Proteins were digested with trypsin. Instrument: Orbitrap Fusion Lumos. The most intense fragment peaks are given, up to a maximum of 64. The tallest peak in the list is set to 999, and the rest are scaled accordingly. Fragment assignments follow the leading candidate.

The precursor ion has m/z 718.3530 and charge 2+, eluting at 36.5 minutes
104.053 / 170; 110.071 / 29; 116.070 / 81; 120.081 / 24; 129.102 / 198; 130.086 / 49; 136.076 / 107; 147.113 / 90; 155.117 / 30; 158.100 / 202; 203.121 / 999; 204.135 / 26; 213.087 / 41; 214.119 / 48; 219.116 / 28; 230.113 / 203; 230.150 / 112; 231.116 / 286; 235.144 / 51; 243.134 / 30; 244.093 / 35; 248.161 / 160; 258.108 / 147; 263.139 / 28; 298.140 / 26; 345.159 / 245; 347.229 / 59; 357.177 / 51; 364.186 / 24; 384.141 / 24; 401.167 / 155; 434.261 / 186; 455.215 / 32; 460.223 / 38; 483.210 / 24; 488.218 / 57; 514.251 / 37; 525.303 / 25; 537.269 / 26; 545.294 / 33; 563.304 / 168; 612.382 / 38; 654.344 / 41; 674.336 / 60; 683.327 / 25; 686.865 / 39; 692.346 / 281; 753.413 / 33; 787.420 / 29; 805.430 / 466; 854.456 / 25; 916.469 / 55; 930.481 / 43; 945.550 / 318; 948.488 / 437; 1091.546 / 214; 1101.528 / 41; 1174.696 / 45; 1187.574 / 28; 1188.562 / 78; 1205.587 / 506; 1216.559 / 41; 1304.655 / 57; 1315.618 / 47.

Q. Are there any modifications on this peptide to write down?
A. Yes, namely methylation on E4 and methylation on E5.

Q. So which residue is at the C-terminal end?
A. K, that is, lysine.

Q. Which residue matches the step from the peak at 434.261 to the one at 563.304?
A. The two peaks differ by 129.043; this matches glutamate (E), residue mass 129.043.

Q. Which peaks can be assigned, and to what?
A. y1 at 147.11, y2 at 248.16, y3 at 347.23, y4 at 434.26, y5 at 563.30, y6 at 692.35, y7 at 805.43, y8 at 948.49, y9 at 1091.55, y10 at 1205.59, y11 at 1304.66, b2 at 231.12, b3 at 345.16, b4 at 488.22, y1-H2O at 129.10, y1-NH3 at 130.09, y2-H2O at 230.15, y5-H2O at 545.29, y6-H2O at 674.34, y7-H2O at 787.42, y8-H2O at 930.48, y9-H2O^2+ at 537.27, y10-H2O at 1187.57, a2 at 203.12, a4 at 460.22, int VN at 214.12, int NE(+14.02)-CO at 230.11, int LE at 243.13, int NE(+14.02) at 258.11, int VNE(+14.02) at 357.18, int NE(+14.02)E(+14.02) at 401.17, int NE(+14.02)E(+14.02)L at 514.25, imm(M) at 104.05

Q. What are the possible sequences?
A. MVNE(+14.02)E(+14.02)LEESVTK (highly likely, 90%)

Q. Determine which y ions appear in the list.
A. y1, y2, y3, y4, y5, y6, y7, y8, y9, y10 and y11.

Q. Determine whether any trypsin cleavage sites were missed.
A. None.